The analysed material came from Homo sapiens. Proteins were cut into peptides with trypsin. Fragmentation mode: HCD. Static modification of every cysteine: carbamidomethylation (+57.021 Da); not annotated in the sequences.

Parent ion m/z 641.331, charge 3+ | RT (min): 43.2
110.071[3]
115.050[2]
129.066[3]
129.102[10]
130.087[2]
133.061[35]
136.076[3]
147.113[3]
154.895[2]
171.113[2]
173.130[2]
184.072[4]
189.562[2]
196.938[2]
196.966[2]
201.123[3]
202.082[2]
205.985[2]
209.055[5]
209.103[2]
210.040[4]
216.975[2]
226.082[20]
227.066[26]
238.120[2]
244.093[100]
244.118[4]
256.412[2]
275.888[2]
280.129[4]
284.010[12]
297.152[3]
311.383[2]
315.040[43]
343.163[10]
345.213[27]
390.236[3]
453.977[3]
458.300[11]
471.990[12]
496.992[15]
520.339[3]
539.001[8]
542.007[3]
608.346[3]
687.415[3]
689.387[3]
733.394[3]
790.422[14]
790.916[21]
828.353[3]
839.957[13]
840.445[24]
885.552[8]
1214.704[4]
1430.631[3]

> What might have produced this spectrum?
* DQVDSYSLEAKVELPTK [0.99]

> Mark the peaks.
129.102,y1-H2O
130.087,y1-NH3
136.076,immonium Y
147.113,y1
173.130,int. SL-CO
201.123,int. SL
226.082,b2-H2O
227.066,b2-NH3
244.093,b2
343.163,b3
345.213,y3
458.300,y4
689.387,y12^2
790.422,y14^2
790.916,y14^2 M+1
839.957,y15^2
885.552,y8
1214.704,y11

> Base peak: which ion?
m/z 244.093 is due to b2, that is, the first 2 residues (DQ), charge 1+.

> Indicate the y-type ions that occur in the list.
y1, y3, y4, y8, y11, y12, y14 and y15.